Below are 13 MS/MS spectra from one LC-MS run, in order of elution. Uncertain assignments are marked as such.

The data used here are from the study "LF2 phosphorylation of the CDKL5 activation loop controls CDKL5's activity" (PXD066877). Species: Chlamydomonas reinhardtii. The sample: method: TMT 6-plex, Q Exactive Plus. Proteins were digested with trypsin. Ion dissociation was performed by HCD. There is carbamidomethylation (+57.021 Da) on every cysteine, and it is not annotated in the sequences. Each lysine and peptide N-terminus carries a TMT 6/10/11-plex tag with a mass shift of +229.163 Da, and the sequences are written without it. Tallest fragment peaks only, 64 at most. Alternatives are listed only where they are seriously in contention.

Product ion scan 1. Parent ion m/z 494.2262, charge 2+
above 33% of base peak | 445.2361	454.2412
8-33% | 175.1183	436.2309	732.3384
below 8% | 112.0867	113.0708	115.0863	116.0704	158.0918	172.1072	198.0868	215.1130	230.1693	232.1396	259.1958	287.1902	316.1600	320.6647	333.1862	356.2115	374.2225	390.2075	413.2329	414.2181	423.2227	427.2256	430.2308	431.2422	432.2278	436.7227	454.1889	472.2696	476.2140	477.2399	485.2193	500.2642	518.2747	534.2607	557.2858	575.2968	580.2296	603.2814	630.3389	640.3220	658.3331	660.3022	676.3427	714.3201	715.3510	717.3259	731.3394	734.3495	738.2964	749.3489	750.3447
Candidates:
- GS[Phospho]GSGTGR	0.99
Calculated monoisotopic mass: 986.4385 Da
Share of listed intensity explained: 48%
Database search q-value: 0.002
Fragment assignments:
445.2361 precursor-H3PO4²⁺
175.1183 y1
158.0918 y1-NH3
534.2607 y6
356.2115 b2-H3PO4
215.1130 y2-NH3
230.1693 tag ion
557.2858 b5-H3PO4
658.3331 b6-H3PO4
112.0867 R-NH3 immonium
485.2193 precursor-H2O²⁺
715.3510 b7-H3PO4
287.1902 b1
500.2642 b4-H3PO4
413.2329 b3-H3PO4
603.2814 y7-H3PO4
390.2075 y4
232.1396 y2
738.2964 b6-H2O
477.2399 y5
316.1600 y3-NH3
454.1889 b2
259.1958 a1
580.2296 b4-H2O
333.1862 y3

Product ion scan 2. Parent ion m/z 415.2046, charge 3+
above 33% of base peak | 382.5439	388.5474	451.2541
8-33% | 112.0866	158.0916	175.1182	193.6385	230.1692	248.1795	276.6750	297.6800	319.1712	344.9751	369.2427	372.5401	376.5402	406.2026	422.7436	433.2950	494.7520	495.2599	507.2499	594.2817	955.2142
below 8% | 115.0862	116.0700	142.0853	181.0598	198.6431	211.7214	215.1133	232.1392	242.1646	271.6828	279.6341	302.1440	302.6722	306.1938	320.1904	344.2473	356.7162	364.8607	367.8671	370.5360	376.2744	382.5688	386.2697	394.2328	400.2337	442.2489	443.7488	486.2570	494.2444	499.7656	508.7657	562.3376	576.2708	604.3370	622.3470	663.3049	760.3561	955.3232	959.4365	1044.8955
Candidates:
- RPS[Phospho]STSSGR	0.98
Calculated monoisotopic mass: 1242.5921 Da
Share of listed intensity explained: 44%
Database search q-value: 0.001
Fragment assignments:
382.5439 precursor-H3PO4³⁺
406.2026 y4
276.6750 b3-H3PO4²⁺
175.1182 y1
112.0866 R-NH3 immonium
230.1692 tag ion
507.2499 y5
319.1712 y3
158.0916 y1-NH3
193.6385 b1²⁺
594.2817 y6
242.1646 b2²⁺
215.1133 y2-NH3
232.1392 y2
486.2570 b8-H3PO4²⁺
302.1440 y3-NH3
760.3561 y8-H3PO4
663.3049 y7-H3PO4
320.1904 b4-H3PO4²⁺
576.2708 y6-H2O
386.2697 b1

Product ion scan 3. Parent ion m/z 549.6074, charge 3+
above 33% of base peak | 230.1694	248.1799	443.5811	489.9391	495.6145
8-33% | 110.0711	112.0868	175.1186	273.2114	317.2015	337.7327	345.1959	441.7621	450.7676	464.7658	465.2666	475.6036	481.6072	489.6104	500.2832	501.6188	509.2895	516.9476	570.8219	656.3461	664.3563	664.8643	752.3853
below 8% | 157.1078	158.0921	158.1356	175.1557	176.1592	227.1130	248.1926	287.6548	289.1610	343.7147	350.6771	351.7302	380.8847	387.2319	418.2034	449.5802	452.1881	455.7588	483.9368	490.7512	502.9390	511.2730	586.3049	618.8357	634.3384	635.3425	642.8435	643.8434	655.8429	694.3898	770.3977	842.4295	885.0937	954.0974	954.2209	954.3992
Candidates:
- DKM[Oxidation]GS[Phospho]REGGR	0.90
Calculated monoisotopic mass: 1645.8013 Da
Share of listed intensity explained: 16%
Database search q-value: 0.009
Fragment assignments:
230.1694 tag ion
175.1186 y1
516.9476 precursor-H3PO4³⁺
112.0868 R-NH3 immonium
345.1959 b1
317.2015 a1
157.1078 y1-H2O
418.2034 y4
289.1610 y3
287.6548 y5²⁺
351.7302 b2²⁺
158.0921 y1-NH3
350.6771 y7-H3PO4²⁺

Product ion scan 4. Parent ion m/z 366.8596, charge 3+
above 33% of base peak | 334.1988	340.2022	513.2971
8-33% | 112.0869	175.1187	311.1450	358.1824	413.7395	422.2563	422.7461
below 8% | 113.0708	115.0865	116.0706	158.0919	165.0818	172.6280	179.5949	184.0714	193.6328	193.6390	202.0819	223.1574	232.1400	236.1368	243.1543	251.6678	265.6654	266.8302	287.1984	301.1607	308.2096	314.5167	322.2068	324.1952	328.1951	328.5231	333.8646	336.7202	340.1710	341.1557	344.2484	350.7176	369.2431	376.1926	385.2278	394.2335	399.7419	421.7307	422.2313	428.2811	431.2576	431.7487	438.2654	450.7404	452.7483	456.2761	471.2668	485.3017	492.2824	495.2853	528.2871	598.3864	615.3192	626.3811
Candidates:
- RSGLGS[Phospho]GR	0.99
Calculated monoisotopic mass: 1097.5546 Da
Share of listed intensity explained: 57%
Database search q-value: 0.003
Fragment assignments:
334.1988 precursor-H3PO4³⁺
513.2971 b3-NH3
358.1824 y4-H3PO4
413.7395 b7-H3PO4²⁺
175.1187 y1
112.0869 R-NH3 immonium
456.2761 b2-NH3
615.3192 y7-H3PO4
158.0919 y1-NH3
232.1400 y2
471.2668 y5-H3PO4
350.7176 b5²⁺
193.6390 b1²⁺
528.2871 y6-H3PO4
385.2278 b6-H3PO4²⁺
626.3811 b4-NH3
179.5949 y4-H3PO4²⁺
322.2068 b4²⁺
265.6654 b3²⁺
236.1368 y5-H3PO4²⁺
301.1607 y3-H3PO4

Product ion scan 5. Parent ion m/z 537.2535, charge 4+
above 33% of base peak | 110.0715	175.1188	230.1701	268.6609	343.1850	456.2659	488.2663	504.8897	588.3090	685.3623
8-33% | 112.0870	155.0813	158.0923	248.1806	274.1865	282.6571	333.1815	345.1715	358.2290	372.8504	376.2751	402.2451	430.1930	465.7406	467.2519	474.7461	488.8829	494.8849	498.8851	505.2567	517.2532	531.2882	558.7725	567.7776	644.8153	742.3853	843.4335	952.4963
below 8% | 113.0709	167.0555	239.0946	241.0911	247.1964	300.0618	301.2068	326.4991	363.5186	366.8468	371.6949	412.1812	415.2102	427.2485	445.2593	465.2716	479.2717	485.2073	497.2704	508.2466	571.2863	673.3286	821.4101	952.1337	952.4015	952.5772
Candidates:
- AGS[Phospho]HTSSHGTATGPGEQVR	0.50
- AGSHT[Phospho]SSHGTATGPGEQVR	0.40
Positional isomers that this scan does not fully resolve.
Fragment assignments (first sequence):
588.3090 y5
175.1188 y1
230.1701 tag ion
685.3623 y6
343.1850 y6²⁺
110.0715 H immonium
742.3853 y7
155.0813 int GP
112.0870 R-NH3 immonium
402.2451 y3
517.2532 b9-H3PO4²⁺
282.6571 b4-H3PO4²⁺
358.2290 b2
567.7776 b10-H3PO4²⁺
531.2882 y4
843.4335 y8
274.1865 y2
158.0923 y1-NH3
333.1815 b5-H3PO4²⁺
427.2485 b3-H3PO4
571.2863 y5-NH3
301.2068 b1
412.1812 int PGEQ
371.6949 y7²⁺

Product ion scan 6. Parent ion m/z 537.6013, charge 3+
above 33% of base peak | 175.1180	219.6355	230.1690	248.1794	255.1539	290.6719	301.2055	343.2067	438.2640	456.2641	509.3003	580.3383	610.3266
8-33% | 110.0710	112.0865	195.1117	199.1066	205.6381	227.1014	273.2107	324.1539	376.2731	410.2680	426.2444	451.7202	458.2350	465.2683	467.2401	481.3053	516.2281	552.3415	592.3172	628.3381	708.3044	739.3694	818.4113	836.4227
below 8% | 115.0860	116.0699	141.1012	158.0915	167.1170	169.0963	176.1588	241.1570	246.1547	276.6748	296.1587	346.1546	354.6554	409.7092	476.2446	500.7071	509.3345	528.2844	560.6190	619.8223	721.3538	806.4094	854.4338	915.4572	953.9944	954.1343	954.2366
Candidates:
- AHAAPPEPST[Phospho]PAR	0.90
- AHAAPPEPS[Phospho]TPAR	0.05
Positional isomers that this scan does not fully resolve.
Calculated monoisotopic mass: 1609.7817 Da
Share of listed intensity explained: 75%
Fragment assignments (first sequence):
509.3003 b3
580.3383 b4
438.2640 b2
343.2067 y3
175.1180 y1
610.3266 y6-H3PO4
255.1539 b3²⁺
230.1690 tag ion
290.6719 b4²⁺
219.6355 b2²⁺
301.2055 b1
227.1014 int PE
836.4227 y8-H3PO4
110.0710 H immonium
324.1539 int PPE
481.3053 a3
195.1117 int PP
410.2680 a2
467.2401 y9-H3PO4²⁺
739.3694 y7-H3PO4
199.1066 int PE-CO
516.2281 y9²⁺
552.3415 a4
708.3044 y6
273.2107 a1
112.0865 R-NH3 immonium
426.2444 y4-H3PO4
169.0963 int AP
354.6554 y6²⁺
167.1170 int PP-CO
158.0915 y1-NH3
246.1547 y2
141.1012 int AP-CO

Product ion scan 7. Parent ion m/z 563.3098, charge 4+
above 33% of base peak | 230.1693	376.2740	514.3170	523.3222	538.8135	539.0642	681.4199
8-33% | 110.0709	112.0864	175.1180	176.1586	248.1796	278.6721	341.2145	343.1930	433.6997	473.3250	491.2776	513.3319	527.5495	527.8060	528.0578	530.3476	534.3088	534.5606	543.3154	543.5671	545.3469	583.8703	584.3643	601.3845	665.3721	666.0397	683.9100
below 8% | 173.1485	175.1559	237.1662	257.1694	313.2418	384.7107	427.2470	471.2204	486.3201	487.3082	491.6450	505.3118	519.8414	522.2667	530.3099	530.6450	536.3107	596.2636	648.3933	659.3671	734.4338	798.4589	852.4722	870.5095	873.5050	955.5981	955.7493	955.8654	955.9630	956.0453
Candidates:
- RTS[Phospho]ETAEGAKPAHK	0.80
- RT[Phospho]SETAEGAKPAHK	0.20
Positional isomers that this scan does not fully resolve.
Fragment assignments (first sequence):
230.1693 tag ion
539.0642 precursor-H3PO4⁴⁺ iso1
538.8135 precursor-H3PO4⁴⁺
376.2740 y1
681.4199 y4
513.3319 y2
583.8703 y7²⁺
278.6721 b3-H3PO4²⁺
110.0709 H immonium
683.9100 y9²⁺
112.0864 R-NH3 immonium
584.3643 y3
343.1930 b4-H3PO4²⁺
433.6997 b5-H2O²⁺
341.2145 y4²⁺
734.4338 y10²⁺
648.3933 y8²⁺
486.3201 int GAK
519.8414 y5²⁺
257.1694 y2²⁺
522.2667 b8-H3PO4²⁺

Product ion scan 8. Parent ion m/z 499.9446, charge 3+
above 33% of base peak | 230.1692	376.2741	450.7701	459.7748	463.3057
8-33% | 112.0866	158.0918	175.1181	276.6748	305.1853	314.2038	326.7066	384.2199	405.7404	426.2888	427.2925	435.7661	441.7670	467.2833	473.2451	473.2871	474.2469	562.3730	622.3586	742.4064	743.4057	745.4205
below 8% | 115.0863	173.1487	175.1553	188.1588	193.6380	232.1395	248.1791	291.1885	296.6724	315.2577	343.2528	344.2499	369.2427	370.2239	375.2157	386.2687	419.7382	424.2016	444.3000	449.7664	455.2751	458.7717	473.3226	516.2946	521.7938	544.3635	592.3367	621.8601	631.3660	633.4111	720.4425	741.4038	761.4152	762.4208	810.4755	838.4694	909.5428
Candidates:
- RPS[Phospho]GASAVSK	0.99
Calculated monoisotopic mass: 1496.8118 Da
Share of listed intensity explained: 36%
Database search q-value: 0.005
Fragment assignments:
230.1692 tag ion
463.3057 y2
376.2741 y1
467.2833 precursor-H3PO4³⁺
276.6748 b3-H3PO4²⁺
562.3730 y3
305.1853 b4-H3PO4²⁺
112.0866 R-NH3 immonium
384.2199 b6-H3PO4²⁺
633.4111 y4
419.7382 b7-H3PO4²⁺
720.4425 y5
544.3635 y3-H2O
838.4694 b7-H3PO4
386.2687 b1
424.2016 b6-H2O²⁺
193.6380 b1²⁺

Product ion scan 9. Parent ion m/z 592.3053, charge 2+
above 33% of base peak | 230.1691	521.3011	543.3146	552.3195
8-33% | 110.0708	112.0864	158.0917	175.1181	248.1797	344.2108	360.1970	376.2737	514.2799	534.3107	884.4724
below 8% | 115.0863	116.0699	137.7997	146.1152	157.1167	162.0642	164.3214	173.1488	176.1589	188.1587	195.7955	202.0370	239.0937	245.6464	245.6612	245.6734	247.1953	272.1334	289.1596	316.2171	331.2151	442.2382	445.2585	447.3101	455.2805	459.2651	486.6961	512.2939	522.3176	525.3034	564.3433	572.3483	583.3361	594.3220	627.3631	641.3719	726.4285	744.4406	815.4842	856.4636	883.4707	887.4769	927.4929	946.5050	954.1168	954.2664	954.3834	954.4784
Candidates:
- NTS[Phospho]LVAGGR	0.99
Calculated monoisotopic mass: 1182.5961 Da
Share of listed intensity explained: 41%
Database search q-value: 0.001
Fragment assignments:
543.3146 precursor-H3PO4²⁺
230.1691 tag ion
175.1181 y1
158.0917 y1-NH3
344.2108 b1
112.0864 R-NH3 immonium
514.2799 b3-H3PO4
360.1970 y4
627.3631 b4-H3PO4
272.1334 y3-NH3
641.3719 y7-H3PO4
442.2382 y5-NH3
289.1596 y3
445.2585 b2
316.2171 a1
572.3483 y6
726.4285 b5-H3PO4
459.2651 y5

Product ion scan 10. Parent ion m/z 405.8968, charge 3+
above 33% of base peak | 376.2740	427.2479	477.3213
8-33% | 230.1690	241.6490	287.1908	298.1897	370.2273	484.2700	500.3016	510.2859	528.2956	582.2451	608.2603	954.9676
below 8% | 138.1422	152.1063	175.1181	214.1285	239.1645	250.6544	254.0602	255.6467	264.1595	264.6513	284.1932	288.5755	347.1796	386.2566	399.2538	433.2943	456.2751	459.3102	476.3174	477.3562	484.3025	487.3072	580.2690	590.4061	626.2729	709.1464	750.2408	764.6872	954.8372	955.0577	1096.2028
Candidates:
- GT[Phospho]GTITK	0.99
Calculated monoisotopic mass: 1214.6677 Da
Share of listed intensity explained: 63%
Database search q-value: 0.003
Fragment assignments:
477.3213 y2
376.2740 y1
427.2479 b3-H3PO4
528.2956 b4-H3PO4
230.1690 tag ion
608.2603 b4-H2O
370.2273 b2-H3PO4
287.1908 b1
626.2729 b4
239.1645 y2²⁺
459.3102 y2-H2O
590.4061 y3

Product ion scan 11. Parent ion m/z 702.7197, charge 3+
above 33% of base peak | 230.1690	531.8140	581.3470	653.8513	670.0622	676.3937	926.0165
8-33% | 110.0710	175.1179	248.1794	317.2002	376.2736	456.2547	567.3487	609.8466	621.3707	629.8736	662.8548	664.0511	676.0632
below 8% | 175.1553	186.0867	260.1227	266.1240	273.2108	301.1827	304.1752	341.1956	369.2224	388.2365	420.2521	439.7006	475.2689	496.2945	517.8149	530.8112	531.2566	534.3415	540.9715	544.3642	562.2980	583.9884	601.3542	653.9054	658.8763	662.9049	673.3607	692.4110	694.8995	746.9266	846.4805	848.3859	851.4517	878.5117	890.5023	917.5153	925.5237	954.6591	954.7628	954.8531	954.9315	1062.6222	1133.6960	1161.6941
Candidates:
- SASSAS[Phospho]KASVASSAK	0.80
- SASS[Phospho]ASKASVASSAK	0.15
Positional isomers that this scan does not fully resolve.
Fragment assignments (first sequence):
670.0622 precursor-H3PO4³⁺
230.1690 tag ion
376.2736 y1
317.2002 b1
621.3707 y4
692.4110 y5
878.5117 y7
475.2689 b3
653.9054 y9²⁺
846.4805 y14-H3PO4²⁺
388.2365 b2
658.8763 b10-H3PO4²⁺
534.3415 y3
562.2980 b4

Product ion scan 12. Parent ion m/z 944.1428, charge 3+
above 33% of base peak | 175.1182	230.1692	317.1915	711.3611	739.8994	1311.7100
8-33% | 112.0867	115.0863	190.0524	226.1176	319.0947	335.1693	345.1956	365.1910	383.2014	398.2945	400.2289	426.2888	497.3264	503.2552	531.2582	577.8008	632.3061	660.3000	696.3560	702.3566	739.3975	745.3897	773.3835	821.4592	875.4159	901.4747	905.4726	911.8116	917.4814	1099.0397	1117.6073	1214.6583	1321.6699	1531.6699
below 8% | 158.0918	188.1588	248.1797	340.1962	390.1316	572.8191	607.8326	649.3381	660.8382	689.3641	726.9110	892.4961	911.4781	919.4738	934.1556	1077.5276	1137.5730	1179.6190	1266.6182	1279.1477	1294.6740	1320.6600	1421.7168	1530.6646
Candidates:
- DGEELPQRPS[Phospho]TPPPQAPQPVPQR	0.70
- DGEELPQRPST[Phospho]PPPQAPQPVPQR	0.30
Positional isomers that this scan does not fully resolve.
Fragment assignments (first sequence):
711.3611 b11-H3PO4²⁺
1311.7100 y12
230.1692 tag ion
175.1182 y1
773.3835 b5
660.3000 b4
226.1176 int PQ
383.2014 y3-NH3
577.8008 b8²⁺
911.8116 precursor-H3PO4³⁺ iso1
821.4592 y7
1214.6583 y11
1117.6073 y10
345.1956 b1
112.0867 R-NH3 immonium
531.2582 b3
745.3897 a5
400.2289 y3
1321.6699 b10-H3PO4 iso1
632.3061 a4
1294.6740 y12-NH3
158.0918 y1-NH3
892.4961 y8
911.4781 precursor-H3PO4³⁺
607.8326 y11²⁺
660.8382 b10-H3PO4²⁺
1320.6600 b10-H3PO4
1137.5730 b8-NH3
1421.7168 b11-H3PO4

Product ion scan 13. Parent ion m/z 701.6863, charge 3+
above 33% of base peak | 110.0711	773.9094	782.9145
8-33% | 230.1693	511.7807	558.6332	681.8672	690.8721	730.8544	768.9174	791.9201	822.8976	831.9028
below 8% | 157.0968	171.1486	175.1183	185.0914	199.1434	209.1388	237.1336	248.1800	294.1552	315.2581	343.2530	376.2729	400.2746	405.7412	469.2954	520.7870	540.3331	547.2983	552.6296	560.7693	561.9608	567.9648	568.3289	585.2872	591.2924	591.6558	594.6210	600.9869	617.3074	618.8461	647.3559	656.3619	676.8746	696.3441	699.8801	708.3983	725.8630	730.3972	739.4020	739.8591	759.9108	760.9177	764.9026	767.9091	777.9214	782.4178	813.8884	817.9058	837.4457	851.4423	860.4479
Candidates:
- IGS[Phospho]AGGRPDITGSPSHVVS	0.99
Calculated monoisotopic mass: 2102.0360 Da
Share of listed intensity explained: 64%
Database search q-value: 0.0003
Fragment assignments:
110.0711 H immonium
782.9145 b15-H3PO4²⁺
822.8976 b15-H2O²⁺
690.8721 b13-H3PO4²⁺
730.8544 b13-H2O²⁺
511.7807 b9-H3PO4²⁺
230.1693 tag ion
831.9028 b15²⁺
469.2954 b3-H3PO4
647.3559 b12-H3PO4²⁺
739.8591 b13²⁺
405.7412 b7-H3PO4²⁺
560.7693 b9²⁺
696.3441 b12²⁺
343.2530 b1
851.4423 b16-H3PO4²⁺
171.1486 int VV-CO
237.1336 int HV
209.1388 int HV-CO
315.2581 a1
739.4020 b14-H3PO4²⁺
617.3074 b10²⁺
618.8461 b11-H3PO4²⁺
540.3331 b4-H3PO4
199.1434 int VV
185.0914 int SP
400.2746 b2
157.0968 int SP-CO